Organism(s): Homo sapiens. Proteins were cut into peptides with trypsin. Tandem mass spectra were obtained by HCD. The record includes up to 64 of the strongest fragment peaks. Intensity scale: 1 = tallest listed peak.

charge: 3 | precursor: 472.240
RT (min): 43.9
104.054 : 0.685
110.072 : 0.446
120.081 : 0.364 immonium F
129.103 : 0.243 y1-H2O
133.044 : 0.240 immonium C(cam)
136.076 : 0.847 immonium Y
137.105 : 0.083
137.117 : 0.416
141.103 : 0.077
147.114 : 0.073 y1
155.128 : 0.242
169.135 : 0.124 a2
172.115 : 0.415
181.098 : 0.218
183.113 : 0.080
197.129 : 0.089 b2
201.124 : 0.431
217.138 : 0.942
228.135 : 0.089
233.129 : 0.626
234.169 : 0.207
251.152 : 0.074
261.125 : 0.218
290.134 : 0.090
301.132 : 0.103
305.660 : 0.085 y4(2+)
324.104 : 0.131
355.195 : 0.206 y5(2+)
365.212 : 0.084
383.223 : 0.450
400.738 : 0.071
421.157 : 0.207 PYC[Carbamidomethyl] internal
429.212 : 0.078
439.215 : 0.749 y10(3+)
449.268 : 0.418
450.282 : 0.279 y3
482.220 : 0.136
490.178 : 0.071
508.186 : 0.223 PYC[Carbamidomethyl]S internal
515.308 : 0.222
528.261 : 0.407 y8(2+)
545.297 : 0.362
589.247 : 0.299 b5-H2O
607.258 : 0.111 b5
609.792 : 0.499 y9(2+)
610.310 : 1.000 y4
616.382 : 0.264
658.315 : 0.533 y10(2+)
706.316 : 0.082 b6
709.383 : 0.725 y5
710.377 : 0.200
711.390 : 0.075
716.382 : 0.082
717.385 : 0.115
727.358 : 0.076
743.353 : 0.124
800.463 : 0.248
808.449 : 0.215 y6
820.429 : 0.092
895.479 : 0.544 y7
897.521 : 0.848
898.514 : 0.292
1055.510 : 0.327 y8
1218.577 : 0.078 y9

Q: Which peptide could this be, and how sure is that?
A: VPYC[Carbamidomethyl]SVVC[Carbamidomethyl]FRK
Probability correct: 0.99